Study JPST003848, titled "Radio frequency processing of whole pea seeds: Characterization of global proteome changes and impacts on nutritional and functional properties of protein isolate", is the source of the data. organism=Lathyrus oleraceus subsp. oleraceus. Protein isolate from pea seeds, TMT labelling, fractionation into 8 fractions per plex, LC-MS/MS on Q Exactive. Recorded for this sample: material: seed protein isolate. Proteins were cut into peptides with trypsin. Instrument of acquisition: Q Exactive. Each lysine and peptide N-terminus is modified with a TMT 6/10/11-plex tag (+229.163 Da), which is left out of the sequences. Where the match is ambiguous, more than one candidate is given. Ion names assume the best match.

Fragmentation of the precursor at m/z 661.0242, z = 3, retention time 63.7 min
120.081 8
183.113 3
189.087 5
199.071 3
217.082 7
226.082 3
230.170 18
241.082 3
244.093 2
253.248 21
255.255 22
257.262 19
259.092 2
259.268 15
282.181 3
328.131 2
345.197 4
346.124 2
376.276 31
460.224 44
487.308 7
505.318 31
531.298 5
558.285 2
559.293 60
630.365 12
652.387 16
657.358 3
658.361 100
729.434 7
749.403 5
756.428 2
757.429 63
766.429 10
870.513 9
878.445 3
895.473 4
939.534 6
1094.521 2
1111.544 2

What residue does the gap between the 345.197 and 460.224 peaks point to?
The observed gap, 115.027, agrees with the residue mass of aspartate (D), 115.027.

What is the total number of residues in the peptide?
Peptide length = 13 residues.

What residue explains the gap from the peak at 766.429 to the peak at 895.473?
For a gap of 129.044, the match is glutamate (E), with residue mass 129.043.

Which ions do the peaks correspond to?
mz,ion
120.081,imm F
189.087,internal-SE-CO
199.071,internal-SE-H2O
217.082,internal-SE
226.082,internal-EN-H2O
230.170,tag ion
241.082,internal-EE-H2O
244.093,internal-EN
259.092,internal-EE
345.197,b1
346.124,internal-SEE
376.276,y1
460.224,b2
487.308,y2-H2O
505.318,y2
531.298,a3
559.293,b3
630.365,a4
652.387,y3
658.361,b4
729.434,a5
749.403,y4-NH3
757.429,b5
766.429,y4
870.513,b6
878.445,y5-NH3
895.473,y5
939.534,b7-H2O
1094.521,y7-NH3
1111.544,y7

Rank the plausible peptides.
  DDVVVLSEENFEK (confidence 0.99)

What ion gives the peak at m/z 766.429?
m/z 766.429 is assigned as y4, that is, the last 4 residues (NFEK), charge 1+.

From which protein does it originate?
protein disulfide-isomerase (KIW84_064444, A0A9D4WBQ9, Pisum sativum), residues 27 to 39.